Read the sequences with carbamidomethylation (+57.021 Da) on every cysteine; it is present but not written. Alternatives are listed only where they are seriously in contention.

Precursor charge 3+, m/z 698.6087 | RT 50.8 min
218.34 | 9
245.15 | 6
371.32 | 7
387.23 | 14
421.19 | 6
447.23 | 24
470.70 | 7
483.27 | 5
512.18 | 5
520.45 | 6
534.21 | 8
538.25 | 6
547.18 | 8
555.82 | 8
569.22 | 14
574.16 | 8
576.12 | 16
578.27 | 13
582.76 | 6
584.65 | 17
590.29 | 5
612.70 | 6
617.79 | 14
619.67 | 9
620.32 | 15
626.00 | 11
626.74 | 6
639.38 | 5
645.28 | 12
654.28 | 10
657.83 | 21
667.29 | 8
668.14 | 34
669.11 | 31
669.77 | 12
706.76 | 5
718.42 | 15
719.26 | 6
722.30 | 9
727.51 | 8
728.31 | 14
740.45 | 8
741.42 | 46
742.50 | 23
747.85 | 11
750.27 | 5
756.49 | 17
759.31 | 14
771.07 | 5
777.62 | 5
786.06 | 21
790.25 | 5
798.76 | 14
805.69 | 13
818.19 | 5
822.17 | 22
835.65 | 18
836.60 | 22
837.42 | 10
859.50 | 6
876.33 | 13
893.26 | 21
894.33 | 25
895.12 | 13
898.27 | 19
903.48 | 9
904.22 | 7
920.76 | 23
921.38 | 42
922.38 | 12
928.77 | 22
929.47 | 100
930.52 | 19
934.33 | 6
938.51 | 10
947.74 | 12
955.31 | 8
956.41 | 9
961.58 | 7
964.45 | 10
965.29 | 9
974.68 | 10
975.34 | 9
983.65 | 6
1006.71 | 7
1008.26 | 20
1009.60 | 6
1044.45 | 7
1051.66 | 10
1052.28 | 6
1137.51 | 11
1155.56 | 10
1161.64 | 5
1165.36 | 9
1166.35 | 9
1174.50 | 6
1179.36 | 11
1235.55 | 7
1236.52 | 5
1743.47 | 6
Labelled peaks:
218.34 y2
741.42 y6
371.32 y6^2
929.47 y8
1044.45 y9
947.74 y16^2
387.23 b4
547.18 b5
822.17 b7
921.38 b8
1165.36 b10
626.74 b11^2
974.68 b17^2
903.48 b8-H2O
617.79 b11-H2O^2
668.14 b12-H2O^2
742.50 y6 M+1
922.38 b8 M+1
930.52 y8 M+1
Ranking:
* SLGECCDVEDSTTCFN(deam)AK - 50%
* none of these - 50%
Neutral mass: 2092.804 Da

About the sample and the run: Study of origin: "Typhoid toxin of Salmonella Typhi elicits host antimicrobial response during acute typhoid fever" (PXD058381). Sample source (organism): Homo sapiens. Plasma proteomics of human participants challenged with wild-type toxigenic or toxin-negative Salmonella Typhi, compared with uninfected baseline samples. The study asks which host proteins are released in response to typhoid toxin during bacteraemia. Recorded for this sample: material: blood plasma, immunodepleted of 14 abundant proteins. Digestion protease: trypsin. Mass spectrometer: LTQ Orbitrap Elite. Fragmentation method: CID. Fragment masses are of low resolution, good to about 0.5 m/z.